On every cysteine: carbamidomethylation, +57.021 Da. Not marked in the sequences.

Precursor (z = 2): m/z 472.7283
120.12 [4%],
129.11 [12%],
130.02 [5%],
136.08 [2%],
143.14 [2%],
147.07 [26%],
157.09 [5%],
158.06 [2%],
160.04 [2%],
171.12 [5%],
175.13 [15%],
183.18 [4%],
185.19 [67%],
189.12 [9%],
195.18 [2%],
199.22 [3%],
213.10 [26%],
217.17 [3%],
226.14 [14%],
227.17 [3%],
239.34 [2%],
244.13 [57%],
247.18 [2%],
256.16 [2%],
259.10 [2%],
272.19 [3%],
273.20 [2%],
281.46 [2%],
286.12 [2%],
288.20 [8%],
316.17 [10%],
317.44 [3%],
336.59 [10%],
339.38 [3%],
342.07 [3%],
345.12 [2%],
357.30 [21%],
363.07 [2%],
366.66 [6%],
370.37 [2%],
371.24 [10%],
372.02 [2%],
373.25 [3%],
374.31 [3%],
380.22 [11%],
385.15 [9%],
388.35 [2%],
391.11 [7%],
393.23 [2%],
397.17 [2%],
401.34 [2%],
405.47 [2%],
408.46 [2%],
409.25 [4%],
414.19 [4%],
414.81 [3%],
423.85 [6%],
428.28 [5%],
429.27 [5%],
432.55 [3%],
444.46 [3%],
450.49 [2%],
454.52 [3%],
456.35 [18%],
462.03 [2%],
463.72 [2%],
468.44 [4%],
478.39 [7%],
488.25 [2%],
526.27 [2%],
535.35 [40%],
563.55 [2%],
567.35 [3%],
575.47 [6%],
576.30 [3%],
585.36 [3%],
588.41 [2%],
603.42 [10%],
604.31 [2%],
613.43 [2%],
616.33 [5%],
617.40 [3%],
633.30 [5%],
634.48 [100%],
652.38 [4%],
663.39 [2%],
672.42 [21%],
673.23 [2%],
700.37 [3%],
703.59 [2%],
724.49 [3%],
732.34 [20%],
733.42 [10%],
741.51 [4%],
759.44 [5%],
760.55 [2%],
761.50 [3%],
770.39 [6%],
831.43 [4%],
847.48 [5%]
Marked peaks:
mz,ion
120.12,F immonium
129.11,y1-H2O
147.07,a2 or y1
157.09,b2-H2O
175.13,b2
226.14,y2-H2O
244.13,b3-H3PO4 or y2
342.07,b3
357.30,y3
380.22,y7-H3PO4²⁺
391.11,b4-H3PO4
456.35,y4
603.42,y5
604.31,y5 isotope
672.42,y6-H3PO4
673.23,y6-H3PO4 isotope
700.37,b7-H3PO4
759.44,y7-H3PO4
760.55,y7-H3PO4 isotope
Sequence: SSS[+79.9663]FVLPK (almost certain)
Modifications: phosphorylation on S3
Error: +0.5 ppm
Matched intensity: 31%
Stretches of unproven order: L6-K8

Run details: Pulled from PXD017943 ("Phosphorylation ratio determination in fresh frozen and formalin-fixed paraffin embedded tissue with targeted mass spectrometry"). The biological material was derived from Homo sapiens. The sample: material: fresh frozen brain tissue; clinical group: glioblastoma multiforme. Instrument = Orbitrap Fusion Lumos. Fragment tolerance: 0.5 m/z.